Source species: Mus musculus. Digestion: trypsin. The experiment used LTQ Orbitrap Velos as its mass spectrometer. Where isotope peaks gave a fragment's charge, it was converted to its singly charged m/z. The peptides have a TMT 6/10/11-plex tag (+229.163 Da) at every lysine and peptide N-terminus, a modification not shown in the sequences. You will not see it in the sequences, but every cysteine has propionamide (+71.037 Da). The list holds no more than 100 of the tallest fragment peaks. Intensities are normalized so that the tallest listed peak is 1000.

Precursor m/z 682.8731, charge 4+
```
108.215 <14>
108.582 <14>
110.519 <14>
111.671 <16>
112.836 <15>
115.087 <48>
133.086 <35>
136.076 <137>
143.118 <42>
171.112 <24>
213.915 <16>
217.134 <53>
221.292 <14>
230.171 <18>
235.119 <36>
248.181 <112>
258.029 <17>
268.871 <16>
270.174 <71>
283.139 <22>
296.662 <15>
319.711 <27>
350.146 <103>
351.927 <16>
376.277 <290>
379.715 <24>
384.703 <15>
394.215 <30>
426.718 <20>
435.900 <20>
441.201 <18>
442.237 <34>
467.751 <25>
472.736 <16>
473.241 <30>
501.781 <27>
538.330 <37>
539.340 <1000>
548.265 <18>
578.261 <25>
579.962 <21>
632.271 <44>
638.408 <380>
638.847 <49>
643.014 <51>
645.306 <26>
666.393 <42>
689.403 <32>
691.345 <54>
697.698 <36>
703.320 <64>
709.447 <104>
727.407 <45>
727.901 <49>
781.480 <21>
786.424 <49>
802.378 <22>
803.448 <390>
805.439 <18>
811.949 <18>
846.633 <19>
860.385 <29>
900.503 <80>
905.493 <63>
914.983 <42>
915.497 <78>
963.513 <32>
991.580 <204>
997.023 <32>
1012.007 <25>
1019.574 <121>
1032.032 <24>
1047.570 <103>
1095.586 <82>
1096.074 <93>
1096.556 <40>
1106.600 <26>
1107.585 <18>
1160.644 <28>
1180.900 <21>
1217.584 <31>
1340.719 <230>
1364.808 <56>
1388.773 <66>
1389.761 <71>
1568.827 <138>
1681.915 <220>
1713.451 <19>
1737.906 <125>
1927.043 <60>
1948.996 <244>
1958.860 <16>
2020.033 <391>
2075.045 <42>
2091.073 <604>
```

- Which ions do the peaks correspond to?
  376.277,y1
539.340,y2
270.174,y2²⁺
638.408,y3
319.711,y3²⁺
709.447,y4
991.580,y7
1106.600,y8
1340.719,y10
727.407,y11²⁺
1568.827,y12
1681.915,y13
963.513,y15²⁺
689.403,b5
803.448,b6
900.503,b7
1047.570,b8
1160.644,b9
1388.773,b11
811.949,b13²⁺
1737.906,b14
1948.996,b16
2020.033,b17
2091.073,b18
1095.586,b19²⁺
786.424,b6-NH3
1019.574,a8
143.118,int. AV-CO
171.112,int. AV
235.119,int. PH
283.139,int. PNA
350.146,int. PHD
473.241,int. PFLD
136.076,Imm-Y
230.171,intact tag

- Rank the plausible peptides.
  1) IGSTTNPFLDIPHDPNAAVYK (almost certain)

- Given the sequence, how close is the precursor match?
  The computed m/z is 682.8732; the error is therefore -0.2 ppm.

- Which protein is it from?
  PH and SEC7 domain-containing protein 3 (Psd3, Q2PFD7), residues 757 to 777.